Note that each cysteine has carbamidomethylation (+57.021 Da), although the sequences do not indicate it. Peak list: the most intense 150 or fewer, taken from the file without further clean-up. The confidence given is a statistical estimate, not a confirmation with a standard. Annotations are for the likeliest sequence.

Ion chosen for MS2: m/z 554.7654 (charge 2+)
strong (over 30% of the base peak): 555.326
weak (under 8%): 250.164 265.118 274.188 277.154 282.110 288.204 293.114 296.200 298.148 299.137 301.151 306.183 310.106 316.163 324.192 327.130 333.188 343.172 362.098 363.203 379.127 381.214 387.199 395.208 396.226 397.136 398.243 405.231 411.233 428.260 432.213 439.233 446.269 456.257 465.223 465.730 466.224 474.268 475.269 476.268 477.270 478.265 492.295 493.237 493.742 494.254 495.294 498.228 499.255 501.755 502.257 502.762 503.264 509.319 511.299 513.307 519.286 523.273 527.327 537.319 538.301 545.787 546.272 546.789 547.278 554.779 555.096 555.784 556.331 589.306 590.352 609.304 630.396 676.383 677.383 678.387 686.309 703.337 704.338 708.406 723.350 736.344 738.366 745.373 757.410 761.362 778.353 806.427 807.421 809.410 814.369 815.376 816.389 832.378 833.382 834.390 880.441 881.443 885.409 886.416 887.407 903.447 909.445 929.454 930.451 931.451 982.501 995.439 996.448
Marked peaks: [(277.154, "b2"), (288.204, "y2"), (343.172, "y6-H2O^2+"), (456.257, "y4-H2O"), (474.268, "y4"), (475.269, "y4 isotope"), (498.228, "y8^2+"), (686.309, "y6-NH3"), (703.337, "y6"), (704.338, "y6 isotope"), (814.369, "y7-H2O"), (815.376, "y7-H2O isotope"), (832.378, "y7"), (833.382, "y7 isotope"), (834.390, "y7 2nd isotope"), (995.439, "y8"), (996.448, "y8 isotope")]
Proposed peptide: LYENDGELR, probability 98%
PTMs: none
Formula: C47H73N13O18
Monoisotopic mass: 1107.5197 Da
Mass error: -3.1 ppm
Share of listed intensity explained: 11%
Bond coverage: 5 of 8
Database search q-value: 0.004
Likely interfering peptide: TQAAIDEAYK, charge 2, m/z 555.28; its peaks: b3 301.151, y3 381.214, y6 738.366, y8 880.441

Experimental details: Proteolytic enzyme: trypsin. The peptide ions were fragmented by HCD; the mass spectrometer was Orbitrap Exploris 480.